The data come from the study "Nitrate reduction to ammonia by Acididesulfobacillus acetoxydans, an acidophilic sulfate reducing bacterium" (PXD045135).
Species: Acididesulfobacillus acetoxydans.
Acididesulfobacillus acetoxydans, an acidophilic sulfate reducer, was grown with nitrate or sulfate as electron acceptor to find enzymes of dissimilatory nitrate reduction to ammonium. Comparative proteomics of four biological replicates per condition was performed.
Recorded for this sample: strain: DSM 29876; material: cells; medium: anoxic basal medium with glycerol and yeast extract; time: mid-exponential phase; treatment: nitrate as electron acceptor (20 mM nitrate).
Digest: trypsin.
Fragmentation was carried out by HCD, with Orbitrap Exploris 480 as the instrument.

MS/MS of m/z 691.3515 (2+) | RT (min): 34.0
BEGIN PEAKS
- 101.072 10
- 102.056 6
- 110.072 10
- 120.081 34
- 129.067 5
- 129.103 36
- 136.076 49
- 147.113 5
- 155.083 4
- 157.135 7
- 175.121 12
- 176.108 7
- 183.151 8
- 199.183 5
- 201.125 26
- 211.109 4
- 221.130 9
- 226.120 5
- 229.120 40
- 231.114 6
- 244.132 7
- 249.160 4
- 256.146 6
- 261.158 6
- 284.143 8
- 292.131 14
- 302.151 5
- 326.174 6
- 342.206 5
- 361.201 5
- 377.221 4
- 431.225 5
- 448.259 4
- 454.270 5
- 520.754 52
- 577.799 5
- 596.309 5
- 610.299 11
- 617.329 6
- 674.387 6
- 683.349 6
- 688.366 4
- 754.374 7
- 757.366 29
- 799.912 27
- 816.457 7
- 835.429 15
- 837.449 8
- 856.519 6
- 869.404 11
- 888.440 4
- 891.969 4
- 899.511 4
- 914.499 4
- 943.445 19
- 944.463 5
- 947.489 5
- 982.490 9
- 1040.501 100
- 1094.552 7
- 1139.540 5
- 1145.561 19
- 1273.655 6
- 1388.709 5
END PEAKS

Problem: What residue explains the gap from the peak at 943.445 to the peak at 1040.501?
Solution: Difference 97.056, in line with proline (P) (residue mass 97.053).

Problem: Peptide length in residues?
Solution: 11 amino acid residues.

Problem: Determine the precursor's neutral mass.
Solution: 1380.688 Da, obtained as 2 × (m/z − 1.00728).

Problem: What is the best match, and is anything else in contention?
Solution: EVIPWFNGTYR
Match confidence: almost certain

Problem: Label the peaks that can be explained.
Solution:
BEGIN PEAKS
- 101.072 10 n/a
- 102.056 6 a1
- 110.072 10 n/a
- 120.081 34 immonium F
- 129.067 5 n/a
- 129.103 36 n/a
- 136.076 49 immonium Y
- 147.113 5 n/a
- 155.083 4 n/a
- 157.135 7 n/a
- 175.121 12 y1
- 176.108 7 n/a
- 183.151 8 n/a
- 199.183 5 n/a
- 201.125 26 a2
- 211.109 4 b2-18
- 221.130 9 n/a
- 226.120 5 n/a
- 229.120 40 b2
- 231.114 6 n/a
- 244.132 7 n/a
- 249.160 4 n/a
- 256.146 6 internal PW-28
- 261.158 6 n/a
- 284.143 8 internal PW
- 292.131 14 n/a
- 302.151 5 n/a
- 326.174 6 n/a
- 342.206 5 b3
- 361.201 5 n/a
- 377.221 4 n/a
- 431.225 5 n/a
- 448.259 4 n/a
- 454.270 5 n/a
- 520.754 52 y8(2+)
- 577.799 5 n/a
- 596.309 5 n/a
- 610.299 11 y5
- 617.329 6 n/a
- 674.387 6 n/a
- 683.349 6 n/a
- 688.366 4 n/a
- 754.374 7 n/a
- 757.366 29 y6
- 799.912 27 n/a
- 816.457 7 n/a
- 835.429 15 n/a
- 837.449 8 n/a
- 856.519 6 n/a
- 869.404 11 n/a
- 888.440 4 n/a
- 891.969 4 n/a
- 899.511 4 n/a
- 914.499 4 n/a
- 943.445 19 y7
- 944.463 5 n/a
- 947.489 5 n/a
- 982.490 9 n/a
- 1040.501 100 y8
- 1094.552 7 n/a
- 1139.540 5 n/a
- 1145.561 19 n/a
- 1273.655 6 n/a
- 1388.709 5 n/a
END PEAKS
Likely co-fragmented peptide: AGYLAPLDKYLDASSTFNK (3+, m/z 692.03): 129.067 b2, 147.113 y1, 261.158 y2, 292.131 b3, 596.309 y5, 754.374 y7, 869.404 y8, 982.490 y9, 1145.561 y10, 1273.655 y11